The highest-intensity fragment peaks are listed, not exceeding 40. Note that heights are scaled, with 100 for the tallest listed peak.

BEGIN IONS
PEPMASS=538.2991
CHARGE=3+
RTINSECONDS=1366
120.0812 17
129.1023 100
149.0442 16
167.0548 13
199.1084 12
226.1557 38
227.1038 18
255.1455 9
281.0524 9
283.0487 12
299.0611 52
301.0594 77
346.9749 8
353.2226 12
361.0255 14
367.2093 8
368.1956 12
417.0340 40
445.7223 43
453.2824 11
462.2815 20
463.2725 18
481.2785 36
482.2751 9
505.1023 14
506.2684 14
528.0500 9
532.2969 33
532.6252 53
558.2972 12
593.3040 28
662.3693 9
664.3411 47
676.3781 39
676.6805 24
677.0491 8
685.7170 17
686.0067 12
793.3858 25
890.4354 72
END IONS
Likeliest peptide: QGAKIPKPEASFSPR 90%
Monoisotopic mass: 1611.8733 Da
Mass error: +1.4 ppm
Intensity explained: 48%
Backbone bonds with an ion: 6 of 14
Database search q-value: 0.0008
Taxon: Homo sapiens
Explained peaks: 120.0812 (imm(F)), 199.1084 (PE-CO internal), 226.1557 (PK internal), 227.1038 (PE internal), 255.1455 (y(2)-NH3), 353.2226 (b(7)-H2O 2+), 367.2093 (b(4)-H2O), 368.1956 (b(4)-NH3), 445.7223 (y(8) 2+), 481.2785 (b(5)-NH3), 506.2684 (y(4)), 532.2969 (precursor-H2O 3+), 532.6252 (precursor-NH3 3+), 558.2972 (y(10) 2+), 593.3040 (y(5)), 664.3411 (y(6)), 793.3858 (y(7)), 890.4354 (y(8))

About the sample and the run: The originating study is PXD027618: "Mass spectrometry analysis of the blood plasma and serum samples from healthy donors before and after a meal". Source species: Homo sapiens. Experimental condition: material: blood serum; clinical group: healthy; extract: endogenous peptides (below 10 kDa ultrafiltrate, C18 desalted). The analysis was done without digesting the sample with a protease. What were the spectra measured on? Q Exactive HF.